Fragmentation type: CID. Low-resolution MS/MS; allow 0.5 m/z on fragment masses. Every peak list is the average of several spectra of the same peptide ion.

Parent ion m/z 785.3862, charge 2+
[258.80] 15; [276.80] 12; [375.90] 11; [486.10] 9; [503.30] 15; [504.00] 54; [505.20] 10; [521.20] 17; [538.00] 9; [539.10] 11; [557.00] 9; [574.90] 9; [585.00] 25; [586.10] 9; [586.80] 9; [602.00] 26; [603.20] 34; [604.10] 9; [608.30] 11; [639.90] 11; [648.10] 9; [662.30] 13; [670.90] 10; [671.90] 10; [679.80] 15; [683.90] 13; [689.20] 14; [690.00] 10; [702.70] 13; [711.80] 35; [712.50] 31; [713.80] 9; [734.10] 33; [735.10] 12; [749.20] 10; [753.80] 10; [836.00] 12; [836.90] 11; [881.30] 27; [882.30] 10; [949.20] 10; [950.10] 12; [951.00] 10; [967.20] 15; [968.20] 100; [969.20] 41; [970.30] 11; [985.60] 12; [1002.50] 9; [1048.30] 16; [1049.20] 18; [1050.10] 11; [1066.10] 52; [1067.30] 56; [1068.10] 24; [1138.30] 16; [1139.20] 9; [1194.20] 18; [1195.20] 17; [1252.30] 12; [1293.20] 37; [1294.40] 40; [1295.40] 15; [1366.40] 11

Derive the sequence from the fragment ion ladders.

Precursor m/z 785.3862 at 2+ works out to 1568.758 Da neutral mass.

For the y series, read from the C-terminus and start from water plus a proton (19.018):
y2 276.80: +257.78 = a gap consistent with E + E
y3 375.90: +99.10 = V
y4 504.00: +128.10 = K/Q
y5 603.20: +99.20 = V
y6 734.10: +130.90 = M
y7 881.30: +147.20 = F
y8 968.20: +86.90 = S
y9 1067.30: +99.10 = V
y10 1138.30: +71.00 = A
y11 1252.30: +114.00 = N
Remaining mass between the last y ion and MH+: 317.47 = maybe M + W; order not shown

Stepping through the b ions from the N-terminus, beginning from a proton (1.007):
b? 602.00: +600.99 = an unresolved gap
b? 689.20: +87.20 = S
b? 836.00: +146.80 = F
b? 967.20: +131.20 = M
b? 1194.20: +227.00 = maybe A + R, or K/Q + V, or L/I + N; order not shown
Remainder from the last b ion to MH+ minus water: 357.55 = an unresolved gap

So far the sequence reads [317.47 Da]NAVSFMV(K/Q)V[257.78 Da], with masses in place of the unread parts.

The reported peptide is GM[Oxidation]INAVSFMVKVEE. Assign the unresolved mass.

317.47 = GM[Oxidation]I (calculated 317.141)
257.78 = EE (calculated 258.085)
Peptide mass: 1568.758 Da (calculated).

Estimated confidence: 99%
Annotated peaks: 968.20 (y8) | 1067.30 (y9) | 504.00 (y4) | 969.20 (y8 iso1) | 711.80 (b13++) | 603.20 (y5) | 734.10 (y6) | 881.30 (y7) | 602.00 (b6) | 585.00 (b6-NH3) | 1049.20 (b10-NH3) | 1194.20 (b11) | 1138.30 (y10) | 1048.30 (b10-H2O) | 967.20 (b9) | 258.80 (y2-H2O) | 689.20 (b7) | 836.00 (b8) | 1252.30 (y11) | 735.10 (y6 iso1) | 276.80 (y2) | 1050.10 (b10-NH3 iso1) | 375.90 (y3) | 882.30 (y7 iso1) | 949.20 (b9-H2O) | 604.10 (y5 iso1) | 1139.20 (y10 iso1)